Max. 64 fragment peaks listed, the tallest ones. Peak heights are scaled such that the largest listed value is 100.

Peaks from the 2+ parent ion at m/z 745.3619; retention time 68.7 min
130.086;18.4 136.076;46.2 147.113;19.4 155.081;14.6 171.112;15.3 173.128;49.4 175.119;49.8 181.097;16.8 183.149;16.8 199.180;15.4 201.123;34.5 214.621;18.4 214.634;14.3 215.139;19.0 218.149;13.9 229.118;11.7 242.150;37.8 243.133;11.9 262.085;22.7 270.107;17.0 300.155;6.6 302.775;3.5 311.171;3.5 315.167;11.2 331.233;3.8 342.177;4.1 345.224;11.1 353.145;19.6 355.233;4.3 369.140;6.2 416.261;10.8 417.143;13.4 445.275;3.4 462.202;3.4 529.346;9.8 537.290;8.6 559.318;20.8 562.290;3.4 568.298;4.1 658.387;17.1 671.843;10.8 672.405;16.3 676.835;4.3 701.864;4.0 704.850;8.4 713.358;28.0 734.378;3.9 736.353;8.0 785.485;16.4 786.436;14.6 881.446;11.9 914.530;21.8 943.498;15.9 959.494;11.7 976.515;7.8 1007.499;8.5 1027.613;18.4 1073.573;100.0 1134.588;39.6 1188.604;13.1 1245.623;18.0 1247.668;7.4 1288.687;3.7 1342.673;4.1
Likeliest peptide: M(ox)PGDPW(kyn)QELAGLR
Conf.: 90%
Alternatives: none in contention
Modifications: oxidation on M1 and oxidation to kynurenine on W6 | Elemental formula: C64H100N18O21S | Monoisotopic mass: 1488.7031 Da | Precursor error: +4.1 ppm | Matched intensity: 41% | Backbone bonds with an ion: 10 of 12 | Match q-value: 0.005 | Neutral mass: 1488.709 Da
Annotated peaks:
y(9) 1073.573
y(1) 175.119
internal LAG 242.150
precursor-64^2+ 713.358
b(4)-64 353.145
y(11) 1245.623
y(6) 658.387
internal PGD 270.107
b(2)-64 181.097
b(4) 417.143
y(10) 1188.604
y(8)-17 959.494
y(3) 345.224
y(4) 416.261
y(12)^2+ 671.843
y(5) 529.346
y(9)^2+ 537.290
precursor-18^2+ 736.353
y(8) 976.515
internal LAGL 355.233
y(12) 1342.673

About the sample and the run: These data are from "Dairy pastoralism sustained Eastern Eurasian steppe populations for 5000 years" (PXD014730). Sample conditions: organism: Homo sapiens (ancient); material: dental calculus; extract: demineralized, SP3 protein extraction. Enzymatic digestion was performed using trypsin. The spectra were recorded on Q Exactive.